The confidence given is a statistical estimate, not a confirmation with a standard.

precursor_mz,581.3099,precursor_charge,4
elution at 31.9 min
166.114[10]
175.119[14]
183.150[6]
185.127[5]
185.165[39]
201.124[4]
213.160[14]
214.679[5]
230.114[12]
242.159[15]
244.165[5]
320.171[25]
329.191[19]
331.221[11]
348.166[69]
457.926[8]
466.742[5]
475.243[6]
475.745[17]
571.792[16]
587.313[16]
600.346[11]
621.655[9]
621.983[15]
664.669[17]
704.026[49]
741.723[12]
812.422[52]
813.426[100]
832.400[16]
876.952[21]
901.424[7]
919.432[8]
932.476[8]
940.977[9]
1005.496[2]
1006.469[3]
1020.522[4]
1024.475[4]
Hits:
1. VLTQQHEDAKELKENLDRR | highly likely, 90%
Precursor error: +0.7 ppm | Intensity explained: 32% | Source protein: Protein Shroom2 (Shroom2, A2ALU4) | Residues: 1402-1420 | Measured neutral mass: 2321.210 Da | Residues whose order the peaks leave open: T3-Q4, H6-D8, A9-D17
Fragment ions: 166.114: y2(2+); 175.119: y1; 185.165: a2; 213.160: b2; 331.221: y2; 457.926: y11(3+); 664.669: b17(3+); 704.026: y17(3+); 741.723: y18(3+); 876.952: y14(2+); 932.476: y15-17(2+); 940.977: y15(2+)

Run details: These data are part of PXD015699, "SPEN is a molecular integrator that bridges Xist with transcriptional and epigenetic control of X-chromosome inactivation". The sample was taken from Mus musculus. Sample conditions: material: nuclear extract; extract: GFP-trap immunoprecipitate. Proteolytic enzyme: trypsin. MS/MS on Q Exactive HF-X, fragmentation by HCD.